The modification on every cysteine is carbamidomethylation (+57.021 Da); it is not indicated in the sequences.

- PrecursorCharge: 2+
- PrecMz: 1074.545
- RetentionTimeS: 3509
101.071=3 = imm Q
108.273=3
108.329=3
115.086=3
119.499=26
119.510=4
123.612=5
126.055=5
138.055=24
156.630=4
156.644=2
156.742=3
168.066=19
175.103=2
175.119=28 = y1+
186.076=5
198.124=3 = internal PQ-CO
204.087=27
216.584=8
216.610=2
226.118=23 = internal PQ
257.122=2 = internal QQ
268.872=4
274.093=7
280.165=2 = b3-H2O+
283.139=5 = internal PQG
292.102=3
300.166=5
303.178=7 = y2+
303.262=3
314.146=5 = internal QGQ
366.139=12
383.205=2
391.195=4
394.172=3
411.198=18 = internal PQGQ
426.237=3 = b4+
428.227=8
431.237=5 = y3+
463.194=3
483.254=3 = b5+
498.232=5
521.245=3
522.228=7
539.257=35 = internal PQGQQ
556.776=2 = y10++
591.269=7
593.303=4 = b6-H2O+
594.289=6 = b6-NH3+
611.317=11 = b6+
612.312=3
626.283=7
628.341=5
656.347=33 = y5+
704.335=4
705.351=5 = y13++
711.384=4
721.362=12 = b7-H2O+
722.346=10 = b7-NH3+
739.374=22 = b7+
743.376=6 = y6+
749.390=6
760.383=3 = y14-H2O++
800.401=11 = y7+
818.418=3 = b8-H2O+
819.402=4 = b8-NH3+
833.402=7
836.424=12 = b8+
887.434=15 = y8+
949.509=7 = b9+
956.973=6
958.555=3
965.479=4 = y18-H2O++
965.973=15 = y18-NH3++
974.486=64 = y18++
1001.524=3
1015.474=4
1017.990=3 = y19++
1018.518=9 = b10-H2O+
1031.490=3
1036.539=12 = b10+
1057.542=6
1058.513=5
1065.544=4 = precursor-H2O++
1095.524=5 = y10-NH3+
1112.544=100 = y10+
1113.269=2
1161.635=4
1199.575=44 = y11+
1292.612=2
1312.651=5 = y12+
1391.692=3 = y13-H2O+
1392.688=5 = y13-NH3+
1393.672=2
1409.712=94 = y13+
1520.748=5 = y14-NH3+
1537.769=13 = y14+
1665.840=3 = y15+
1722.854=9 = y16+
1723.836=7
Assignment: LSPQGQQPLSPQSGSPQQQR
Confidence in the match: 0.99
Lower-ranked matches: none
PTMs: none
Calculated mass: 2147.0719 Da
Matched intensity: 70%
Bond coverage: 16 of 19
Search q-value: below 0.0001
Protein: Synapsin-3 (SYN3, O14994)
Position in protein: 461-480
Organism: Homo sapiens
Precursor neutral mass: 2147.075 Da
Order not shown by the fragments: P3-Q4, P11-Q12, P16-Q17

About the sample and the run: The sample was obtained from Homo sapiens. Non-targeted proteomics of post-mortem brain tissue from Parkinson's disease patients with a GBA1 mutation, idiopathic Parkinson's disease patients and matched controls. The study asks how protein levels and pathways differ between these groups across five brain regions. Experimental condition: material: brain tissue; clinical group: idiopathic Parkinson's disease. The sample was digested using trypsin. Fragmentation by HCD; spectra measured on Q Exactive HF.